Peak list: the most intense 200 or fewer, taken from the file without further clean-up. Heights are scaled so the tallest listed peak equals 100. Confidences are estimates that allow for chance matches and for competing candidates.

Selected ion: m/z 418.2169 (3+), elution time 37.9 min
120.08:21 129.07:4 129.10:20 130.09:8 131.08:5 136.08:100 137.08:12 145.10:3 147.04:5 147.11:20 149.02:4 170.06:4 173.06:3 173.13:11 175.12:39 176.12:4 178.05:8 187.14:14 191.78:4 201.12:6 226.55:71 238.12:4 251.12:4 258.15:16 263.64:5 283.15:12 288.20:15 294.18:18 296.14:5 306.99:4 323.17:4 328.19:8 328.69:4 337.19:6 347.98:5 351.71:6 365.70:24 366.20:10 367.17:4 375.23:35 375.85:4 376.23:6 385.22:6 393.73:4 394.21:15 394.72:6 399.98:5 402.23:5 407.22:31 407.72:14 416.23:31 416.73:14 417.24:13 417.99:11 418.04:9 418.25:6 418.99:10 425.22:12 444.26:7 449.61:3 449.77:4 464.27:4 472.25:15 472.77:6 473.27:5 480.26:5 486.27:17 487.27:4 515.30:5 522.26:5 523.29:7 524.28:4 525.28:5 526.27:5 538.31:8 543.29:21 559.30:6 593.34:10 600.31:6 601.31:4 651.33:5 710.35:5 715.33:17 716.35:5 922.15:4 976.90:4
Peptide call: IRDSAGDIMFK, probability 50%; IRDSAGDLMFK, probability 50%
The sequence fits with Ile and with Leu.
Peak assignments, taking the likeliest candidate:
b5	543.29
immonium F	120.08
y1-H2O	129.10
y1	147.11
y2	294.18
b7	715.33
b4	472.25
y3	425.22
y1-NH3	130.09
y4	538.31
a4	444.26
b6	600.31
b3	385.22
b5-H2O	525.28
a5	515.30
b5-NH3 2+	263.64
y6	710.35
b6 M+1	601.31

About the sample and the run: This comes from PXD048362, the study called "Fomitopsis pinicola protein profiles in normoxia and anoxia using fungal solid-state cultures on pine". The sample originates from Fomitopsis pinicola. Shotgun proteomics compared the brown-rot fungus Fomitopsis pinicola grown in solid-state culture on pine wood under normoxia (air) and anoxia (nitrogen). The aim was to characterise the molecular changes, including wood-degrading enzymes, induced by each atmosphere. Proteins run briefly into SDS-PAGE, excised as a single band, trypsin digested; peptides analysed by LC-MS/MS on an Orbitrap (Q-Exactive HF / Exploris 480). Peptides were produced with trypsin as the protease. Recorded on Orbitrap Exploris 480.